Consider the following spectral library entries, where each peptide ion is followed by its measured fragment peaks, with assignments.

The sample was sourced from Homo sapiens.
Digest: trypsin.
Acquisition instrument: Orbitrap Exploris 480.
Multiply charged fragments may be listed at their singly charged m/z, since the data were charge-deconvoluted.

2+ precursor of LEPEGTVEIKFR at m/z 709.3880
110.071(1);120.081(2) <immonium F>;126.055(1);129.102(2);130.086(1);
133.061(2);136.076(2);147.113(1);159.076(1) <internal-GT>;175.119(4) <y1>;
197.129(1);199.108(11) <internal-EP-CO>;215.139(13) <a2>;227.103(11) <internal-EP>;243.134(7) <b2>;
244.093(3);284.124(4) <internal-PEG>;322.188(3) <y2>;367.162(2);385.171(4) <internal-PEGT>;
450.282(3) <y3>;466.231(1);484.241(2) <internal-PEGTV>;530.794(2) <y9-H2O^2>;544.791(1);
563.366(6) <y4>;570.313(3);613.283(2) <internal-PEGTVE>;692.409(11) <y5>;726.366(1) <b7>;
791.477(11) <y6>;892.526(6) <y7>;932.530(2);949.545(41) <y8>;960.269(1);
1060.580(1) <y9-H2O>;1078.589(23) <y9>;1088.575(2);1157.633(13) <y10-H2O>;1175.640(100) <y10>;
1286.673(7) <y11-H2O>
ID confidence: 0.99

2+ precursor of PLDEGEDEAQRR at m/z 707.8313
112.087(1) <immonium R-NH3>;175.119(5) <y1>;183.149(5) <a2>;211.144(2) <b2>;326.171(3) <b3>;
330.184(2);387.697(1) <y6^2>;455.214(1) <b4>;530.315(1) <y4>;659.359(4) <y5>;
669.359(1);756.305(2) <b7>;757.366(1) <y6-NH3>;943.421(2) <y8-NH3>;960.449(6) <y8>;
1071.478(4) <y9-H2O>;1089.493(18) <y9>;1187.492(4) <y10-NH3>;1204.519(3) <y10>;1240.547(1) <b11>;
1258.555(2);1317.599(2) <y11>;1396.637(11);1414.655(100) <precursor>
ID confidence: 0.99